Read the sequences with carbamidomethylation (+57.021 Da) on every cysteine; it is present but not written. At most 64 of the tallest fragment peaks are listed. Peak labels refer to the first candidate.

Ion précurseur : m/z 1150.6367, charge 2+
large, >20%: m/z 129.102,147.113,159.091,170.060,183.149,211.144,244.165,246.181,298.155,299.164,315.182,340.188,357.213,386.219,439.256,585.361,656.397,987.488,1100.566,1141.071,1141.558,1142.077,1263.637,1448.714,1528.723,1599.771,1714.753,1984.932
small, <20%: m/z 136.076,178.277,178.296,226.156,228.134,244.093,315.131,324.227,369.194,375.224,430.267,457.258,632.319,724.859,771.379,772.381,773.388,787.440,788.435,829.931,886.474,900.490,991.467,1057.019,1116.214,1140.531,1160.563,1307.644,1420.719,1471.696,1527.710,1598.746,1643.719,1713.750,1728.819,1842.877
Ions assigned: {"147.113": "y1 +K", "244.165": "y2 +P", "430.267": "y4 +SV", "987.488": "b11", "1100.566": "b12 +L", "1263.637": "b13 +Y", "632.319": "b13++", "1448.714": "b15 +GQ", "724.859": "b15++", "773.388": "b16++ +P", "829.931": "b17++ +L", "886.474": "b18++ +L", "129.102": "y1-H2O", "226.156": "y2-H2O", "1420.719": "a15", "228.134": "internal-GAV", "324.227": "internal-PLL", "136.076": "imm Y"}
Candidate: SRPSSASSGAVLYGQPLLVSVPK (prob. 0.90)
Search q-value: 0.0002; Source protein: Ubiquitin carboxyl-terminal hydrolase 4 (Usp4, P35123); Protein positions: 589-611
Likely also present: WKAANEAGYFNEEMAPIEVK (2+, m/z 1149.05): y2 246.181, b2 315.182, y3 375.224, b3 386.219, b4 457.258, y5 585.361, y6 656.397, b7 771.379, y7 787.440, b9 991.467

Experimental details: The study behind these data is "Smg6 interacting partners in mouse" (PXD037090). This sample is of Mus musculus origin. Sample conditions: material: chromatoid body from testis; genotype: Smg6 germ-cell conditional knockout (Ngn3-Cre); extract: DDX4 immunoprecipitation (chromatoid body isolation). The digesting enzyme was trypsin. Acquisition details: instrument LTQ Orbitrap Elite, fragmentation HCD.